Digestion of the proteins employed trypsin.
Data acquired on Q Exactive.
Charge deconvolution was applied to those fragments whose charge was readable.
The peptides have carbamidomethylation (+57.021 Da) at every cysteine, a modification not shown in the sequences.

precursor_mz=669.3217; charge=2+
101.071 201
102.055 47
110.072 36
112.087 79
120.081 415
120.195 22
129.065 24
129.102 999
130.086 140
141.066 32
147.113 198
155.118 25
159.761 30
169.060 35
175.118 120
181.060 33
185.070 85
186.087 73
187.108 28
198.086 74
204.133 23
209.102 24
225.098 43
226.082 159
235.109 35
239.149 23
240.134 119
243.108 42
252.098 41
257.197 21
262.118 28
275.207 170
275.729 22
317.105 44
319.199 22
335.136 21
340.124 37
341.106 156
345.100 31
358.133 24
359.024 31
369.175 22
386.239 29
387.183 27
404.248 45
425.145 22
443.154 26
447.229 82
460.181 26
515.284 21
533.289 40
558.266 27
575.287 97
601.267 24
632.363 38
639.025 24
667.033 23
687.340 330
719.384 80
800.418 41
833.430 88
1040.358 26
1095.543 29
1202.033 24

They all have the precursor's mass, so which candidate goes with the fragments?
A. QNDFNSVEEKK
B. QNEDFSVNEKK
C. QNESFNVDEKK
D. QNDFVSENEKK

Choice A (QNDFNSVEEKK).

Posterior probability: 99%
Annotation: 147.113 -> y1 | 275.207 -> y2 | 404.248 -> y3 | 533.289 -> y4 | 632.363 -> y5 | 719.384 -> y6 | 833.430 -> y7 | 1095.543 -> y9 | 243.108 -> b2 | 358.133 -> b3 | 129.102 -> y1-H2O | 130.086 -> y1-NH3 | 257.197 -> y2-H2O | 386.239 -> y3-H2O | 515.284 -> y4-H2O | 225.098 -> b2-H2O | 226.082 -> b2-NH3 | 340.124 -> b3-H2O | 341.106 -> b3-NH3 | 101.071 -> a1 | 369.175 -> int. EEK-H2O | 387.183 -> int. EEK | 102.055 -> Imm-E | 120.081 -> Imm-F